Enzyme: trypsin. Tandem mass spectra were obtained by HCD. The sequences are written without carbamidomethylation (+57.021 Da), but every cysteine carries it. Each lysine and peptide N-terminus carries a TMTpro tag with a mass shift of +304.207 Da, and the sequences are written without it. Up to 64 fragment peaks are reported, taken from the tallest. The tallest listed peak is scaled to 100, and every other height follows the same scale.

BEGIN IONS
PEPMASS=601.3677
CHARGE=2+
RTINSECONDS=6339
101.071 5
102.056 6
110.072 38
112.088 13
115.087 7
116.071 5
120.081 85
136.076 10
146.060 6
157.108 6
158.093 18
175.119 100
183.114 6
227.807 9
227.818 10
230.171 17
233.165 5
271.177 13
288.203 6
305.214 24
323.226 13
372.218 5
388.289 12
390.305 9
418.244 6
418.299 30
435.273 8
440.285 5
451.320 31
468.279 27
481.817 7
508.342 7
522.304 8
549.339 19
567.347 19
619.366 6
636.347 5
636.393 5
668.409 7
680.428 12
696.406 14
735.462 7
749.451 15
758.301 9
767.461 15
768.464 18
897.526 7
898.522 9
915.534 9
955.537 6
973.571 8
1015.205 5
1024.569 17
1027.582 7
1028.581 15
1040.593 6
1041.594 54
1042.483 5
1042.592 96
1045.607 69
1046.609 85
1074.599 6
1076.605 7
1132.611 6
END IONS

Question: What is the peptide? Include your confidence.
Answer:
  YVLSFLR [99%]

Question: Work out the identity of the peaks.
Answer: 175.119 is y1, 120.081 is immonium F, 468.279 is b1, 305.214 is tag ion, 549.339 is b2-H2O, 567.347 is b2, 158.093 is y1-NH3, 749.451 is b4-H2O, 767.461 is b4, 271.177 is y2-NH3, 112.088 is immonium R-NH3, 680.428 is b3, 136.076 is immonium Y, 435.273 is y3, 522.304 is y4, 157.108 is y1-H2O, 288.203 is y2, 418.244 is y3-NH3, 440.285 is a1

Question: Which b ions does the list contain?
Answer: b1, b2, b3 and b4.